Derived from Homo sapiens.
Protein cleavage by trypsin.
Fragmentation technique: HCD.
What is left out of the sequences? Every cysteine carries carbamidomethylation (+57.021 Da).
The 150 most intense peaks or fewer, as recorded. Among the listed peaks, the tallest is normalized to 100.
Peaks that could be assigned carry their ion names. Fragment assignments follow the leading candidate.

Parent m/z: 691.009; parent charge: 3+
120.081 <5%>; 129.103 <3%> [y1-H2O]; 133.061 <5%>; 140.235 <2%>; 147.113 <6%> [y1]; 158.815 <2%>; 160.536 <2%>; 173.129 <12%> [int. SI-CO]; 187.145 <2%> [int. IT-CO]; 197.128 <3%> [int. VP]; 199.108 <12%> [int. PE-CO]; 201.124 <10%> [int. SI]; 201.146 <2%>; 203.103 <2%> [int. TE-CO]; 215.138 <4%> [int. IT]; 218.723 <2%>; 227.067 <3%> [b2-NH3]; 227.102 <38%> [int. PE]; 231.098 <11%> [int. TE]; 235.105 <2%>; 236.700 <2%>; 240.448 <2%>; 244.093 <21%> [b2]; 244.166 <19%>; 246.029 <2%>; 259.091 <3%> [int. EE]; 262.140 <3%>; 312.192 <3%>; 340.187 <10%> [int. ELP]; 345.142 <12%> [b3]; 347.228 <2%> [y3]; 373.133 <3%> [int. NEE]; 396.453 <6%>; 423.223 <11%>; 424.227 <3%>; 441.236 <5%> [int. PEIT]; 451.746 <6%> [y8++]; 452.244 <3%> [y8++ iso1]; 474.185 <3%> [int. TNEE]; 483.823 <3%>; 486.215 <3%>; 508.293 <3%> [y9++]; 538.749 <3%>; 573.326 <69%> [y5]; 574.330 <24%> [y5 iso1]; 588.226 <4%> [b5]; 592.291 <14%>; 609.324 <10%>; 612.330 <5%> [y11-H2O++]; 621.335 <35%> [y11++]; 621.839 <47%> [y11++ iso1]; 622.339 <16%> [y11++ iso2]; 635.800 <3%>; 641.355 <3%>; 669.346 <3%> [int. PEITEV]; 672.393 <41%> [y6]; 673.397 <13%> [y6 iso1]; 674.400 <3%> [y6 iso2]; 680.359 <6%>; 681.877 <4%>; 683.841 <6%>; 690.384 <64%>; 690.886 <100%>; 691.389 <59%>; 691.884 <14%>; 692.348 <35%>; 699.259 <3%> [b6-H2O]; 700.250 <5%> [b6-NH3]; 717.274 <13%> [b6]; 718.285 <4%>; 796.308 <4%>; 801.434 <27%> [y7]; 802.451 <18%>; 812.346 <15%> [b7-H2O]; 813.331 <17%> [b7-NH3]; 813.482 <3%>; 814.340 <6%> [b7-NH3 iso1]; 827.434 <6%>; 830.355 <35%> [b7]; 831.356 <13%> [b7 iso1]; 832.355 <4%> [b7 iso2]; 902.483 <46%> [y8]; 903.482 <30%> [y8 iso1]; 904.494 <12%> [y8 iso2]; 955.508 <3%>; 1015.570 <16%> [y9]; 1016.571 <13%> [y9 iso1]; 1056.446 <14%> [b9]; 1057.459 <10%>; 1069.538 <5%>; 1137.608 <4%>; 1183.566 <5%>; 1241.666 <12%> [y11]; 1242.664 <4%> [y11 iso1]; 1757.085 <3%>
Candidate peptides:
1. DQTNEELPEITEVPESIK (0.99)
Elemental formula: C88H143N21O36
Monoisotopic mass: 2070.0005 Da
Neutral mass: 2070.005 Da
Stretches of unproven order: D1-Q2, N4-E5, P8-E9, P14-E15, S16-I17